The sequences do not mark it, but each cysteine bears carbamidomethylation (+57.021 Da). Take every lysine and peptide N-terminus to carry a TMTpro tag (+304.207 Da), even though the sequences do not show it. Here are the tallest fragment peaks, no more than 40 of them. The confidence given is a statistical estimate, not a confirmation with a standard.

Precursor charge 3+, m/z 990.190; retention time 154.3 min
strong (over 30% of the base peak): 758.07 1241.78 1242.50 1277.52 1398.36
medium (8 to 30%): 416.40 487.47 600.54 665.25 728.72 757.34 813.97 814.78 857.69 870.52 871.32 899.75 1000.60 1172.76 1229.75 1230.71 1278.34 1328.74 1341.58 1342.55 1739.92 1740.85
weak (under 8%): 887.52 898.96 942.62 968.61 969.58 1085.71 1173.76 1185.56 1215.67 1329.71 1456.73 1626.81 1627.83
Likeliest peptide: YCMQLSQIQGLIGSVEEQLAQLR
Certainty: 99%
Modifications: only the fixed ones
Share of listed intensity explained: 58%
Bond coverage: 14 of 22
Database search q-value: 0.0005
Source protein: Keratin, type I cytoskeletal 16 (KRT16, P08779)
Protein positions: 368-390
Taxon: Homo sapiens
Fragment matches: b(20)^2 1277.52, b(19)^2 1241.78, y(14)^2 757.34, y(11) 1229.75, b(11)^2 813.97, b(21)^2 1341.58, y(3) 416.40, y(4) 487.47, b(12)^2 or b(4)-NH3 870.52, y(11) iso1 1230.71, b(8)^2 665.25, b(12) 1739.92, b(8) 1328.74, y(7) 857.69, y(13)^2 or y(6) 728.72, b(12) iso1 1740.85, b(5) 1000.60, y(10) 1172.76, y(5) 600.54, b(9) 1456.73, b(18)^2 1185.56, b(8) iso1 1329.71, b(11) 1626.81, b(7) 1215.67, b(4) 887.52, y(8)-H2O 968.61, b(13)^2 898.96, y(9) 1085.71, b(14)^2 942.62, y(10) iso1 1173.76, b(11) iso1 1627.83

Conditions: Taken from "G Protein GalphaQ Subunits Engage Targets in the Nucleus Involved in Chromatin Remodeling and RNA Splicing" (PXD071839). The specimen is from Homo sapiens. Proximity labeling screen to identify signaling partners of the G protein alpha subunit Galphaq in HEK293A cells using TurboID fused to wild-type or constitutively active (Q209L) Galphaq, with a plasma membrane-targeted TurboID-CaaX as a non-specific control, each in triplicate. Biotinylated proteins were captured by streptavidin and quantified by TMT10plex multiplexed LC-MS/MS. Recorded for this sample: strain: HEK293A; material: cells; extract: streptavidin pulldown of biotinylated proteins; multiplexed conditions: Galphaq(Q209L)-TurboID, Galphaq(wild type)-TurboID, TurboID-CaaX control. Proteins were digested with trypsin. MS instrument: Orbitrap Fusion | fragmentation: CID. The fragment scans are low resolution (about ±0.5 m/z).